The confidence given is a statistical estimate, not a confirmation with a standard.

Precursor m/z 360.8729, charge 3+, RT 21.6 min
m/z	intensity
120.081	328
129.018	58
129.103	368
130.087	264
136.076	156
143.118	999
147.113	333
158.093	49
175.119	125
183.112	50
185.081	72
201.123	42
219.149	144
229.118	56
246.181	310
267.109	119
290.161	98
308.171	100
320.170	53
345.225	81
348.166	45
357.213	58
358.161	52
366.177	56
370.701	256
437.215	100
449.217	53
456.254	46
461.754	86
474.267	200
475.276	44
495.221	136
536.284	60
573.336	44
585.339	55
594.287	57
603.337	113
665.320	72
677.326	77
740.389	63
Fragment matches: 129.103 is y1-H2O | 130.087 is y1-NH3 | 143.118 is a1 | 147.113 is y1 | 201.123 is int(EV-CO) | 229.118 is int(EV) | 246.181 is y2 | 267.109 is int(HE) | 308.171 is int(GLH) | 348.166 is int(HEV-H2O) | 357.213 is y3-H2O | 358.161 is int(EVE) | 366.177 is int(HEV) | 370.701 is y6++ | 437.215 is int(GLHE) | 495.221 is int(HEVE) | 603.337 is y5 | 740.389 is y6
Possible sequences: {"(cam)-IGLHEVEVK": "more likely than not, 70%"}
Measured neutral mass: 1079.597 Da

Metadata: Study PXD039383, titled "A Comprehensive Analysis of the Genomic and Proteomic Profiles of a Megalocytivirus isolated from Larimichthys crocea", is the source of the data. This one is from Megalocytivirus sp. The sample: strain: FD201807; material: supernatant of virus-infected cells; genome: OQ475017. Peptides were generated by digestion with trypsin. Tandem mass spectra were obtained on Q Exactive HF by means of HCD fragmentation.